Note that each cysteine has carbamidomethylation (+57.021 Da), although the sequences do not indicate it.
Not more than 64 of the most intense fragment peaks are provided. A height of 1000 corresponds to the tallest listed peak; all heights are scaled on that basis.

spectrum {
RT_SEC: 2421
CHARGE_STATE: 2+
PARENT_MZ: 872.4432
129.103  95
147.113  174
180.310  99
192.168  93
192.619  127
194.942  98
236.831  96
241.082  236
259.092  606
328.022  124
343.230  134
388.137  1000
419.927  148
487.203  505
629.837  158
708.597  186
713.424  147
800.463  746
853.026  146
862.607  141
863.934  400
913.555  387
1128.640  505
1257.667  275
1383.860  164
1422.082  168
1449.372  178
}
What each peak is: 147.11 = y1, 343.23 = y3, 713.42 = y6, 800.46 = y7, 913.56 = y8, 1128.64 = y10, 1257.67 = y11, 259.09 = b2, 388.14 = b3, 487.20 = b4, 129.10 = y1-H2O, 241.08 = b2-H2O, 863.93 = precursor-NH3++
Proposed peptide: [+42.0106]-SEEVENTISVDRPVK [99%]
Mods: acetylation on the N-terminus | Chemical formula: C73H122N20O29 | Explained intensity: 73% | Bond coverage: 9 of 14 | Source protein: Calpain-3 (CAPN3, P20807) | Observed mass: 1742.872 Da | Residues whose order the peaks leave open: S1-E2, N6-T7, V10-R12, P13-V14

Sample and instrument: Species of origin: Homo sapiens. Fragmentation by HCD.